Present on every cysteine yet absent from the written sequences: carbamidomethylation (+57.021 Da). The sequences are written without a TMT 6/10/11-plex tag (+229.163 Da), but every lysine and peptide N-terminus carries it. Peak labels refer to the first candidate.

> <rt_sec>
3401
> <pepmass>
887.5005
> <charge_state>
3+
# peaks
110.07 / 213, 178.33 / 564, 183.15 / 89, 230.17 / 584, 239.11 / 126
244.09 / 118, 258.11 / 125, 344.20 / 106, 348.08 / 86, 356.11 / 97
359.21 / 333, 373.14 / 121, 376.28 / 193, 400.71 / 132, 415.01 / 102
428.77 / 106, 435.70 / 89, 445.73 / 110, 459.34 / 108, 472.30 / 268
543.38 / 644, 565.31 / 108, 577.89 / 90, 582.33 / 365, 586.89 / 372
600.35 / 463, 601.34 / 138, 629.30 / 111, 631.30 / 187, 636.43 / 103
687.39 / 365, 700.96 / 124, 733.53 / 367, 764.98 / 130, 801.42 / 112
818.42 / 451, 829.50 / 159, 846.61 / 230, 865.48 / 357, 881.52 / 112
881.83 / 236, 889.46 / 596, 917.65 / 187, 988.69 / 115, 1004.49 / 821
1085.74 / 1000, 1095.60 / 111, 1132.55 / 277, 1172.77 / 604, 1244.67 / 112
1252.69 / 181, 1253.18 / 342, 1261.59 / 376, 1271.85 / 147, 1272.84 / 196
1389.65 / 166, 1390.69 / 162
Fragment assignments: y1 376.28, y2 733.53, y3 846.61, y4 917.65, y4^2 459.34, y5 988.69, y6 1085.74, y6^2 543.38, y7 1172.77, y7^2 586.89, y8 1271.85, y8^2 636.43, y10^2 764.98, b1 359.21, b2 472.30, b3 600.35, b4 687.39, b5 818.42, b6 889.46, b7 1004.49, b8 1132.55, b9 1261.59, b10 1389.65, y7-H2O^2 577.89, b5-NH3 801.42, prec-NH3^3 881.83, DQ internal 244.09, QE internal 258.11, intact tag 230.17, y8 13C 1272.84
Peptide call: ELQSMADQEQVSPAAIKK (firm)
Elemental formula: C107[13C]12H201N26[15N]3O36S | Monoisotopic mass: 2659.4823 Da | Intensity explained: 68% | Cleavages seen: 17 of 17 | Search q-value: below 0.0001 | Order not fixed by the main ion series: none

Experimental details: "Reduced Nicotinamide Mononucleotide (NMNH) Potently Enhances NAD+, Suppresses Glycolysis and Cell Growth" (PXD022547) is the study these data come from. Species: Homo sapiens. Experimental condition: material: cultured cells. The proteins had been digested by trypsin. Acquired on Orbitrap Fusion Lumos with HCD.